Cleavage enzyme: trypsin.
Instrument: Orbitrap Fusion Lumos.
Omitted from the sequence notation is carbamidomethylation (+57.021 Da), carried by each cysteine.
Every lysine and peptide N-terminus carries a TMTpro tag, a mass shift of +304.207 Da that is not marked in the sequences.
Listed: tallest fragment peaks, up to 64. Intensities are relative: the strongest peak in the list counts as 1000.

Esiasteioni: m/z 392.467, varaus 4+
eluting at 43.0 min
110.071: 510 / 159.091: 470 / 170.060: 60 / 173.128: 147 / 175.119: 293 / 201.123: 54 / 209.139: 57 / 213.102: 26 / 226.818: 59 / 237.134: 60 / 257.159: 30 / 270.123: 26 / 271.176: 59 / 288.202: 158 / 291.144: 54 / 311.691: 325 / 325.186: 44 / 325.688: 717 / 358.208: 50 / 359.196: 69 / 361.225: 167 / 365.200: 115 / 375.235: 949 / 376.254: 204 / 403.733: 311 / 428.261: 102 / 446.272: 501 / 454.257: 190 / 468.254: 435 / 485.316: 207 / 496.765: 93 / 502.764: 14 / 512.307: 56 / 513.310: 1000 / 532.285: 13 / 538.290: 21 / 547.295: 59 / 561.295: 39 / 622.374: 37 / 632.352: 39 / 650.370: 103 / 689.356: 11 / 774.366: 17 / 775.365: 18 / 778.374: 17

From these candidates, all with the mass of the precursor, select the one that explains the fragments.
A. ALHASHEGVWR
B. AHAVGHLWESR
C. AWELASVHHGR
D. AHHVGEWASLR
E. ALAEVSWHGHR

D
b and y ions matched to peaks: 2 for A, 4 for B, 2 for C, 13 for D and 2 for E.

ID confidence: confident, 99%
Fragment matches:
  513.310 b2
  375.235 y3
  325.688 b3²⁺
  110.071 Imm-H
  446.272 y4
  159.091 Imm-W
  468.254 b6²⁺
  403.733 b5²⁺
  175.119 y1
  485.316 a2
  376.254 b1
  288.202 y2
  173.128 internal SL-CO
  650.370 b3
  428.261 y4-H2O
  237.134 internal HV
  271.176 y2-NH3
  209.139 internal HV-CO
  201.123 internal SL
  358.208 y3-NH3
  561.295 b7²⁺
  632.352 y5
  622.374 a3
  257.159 b2²⁺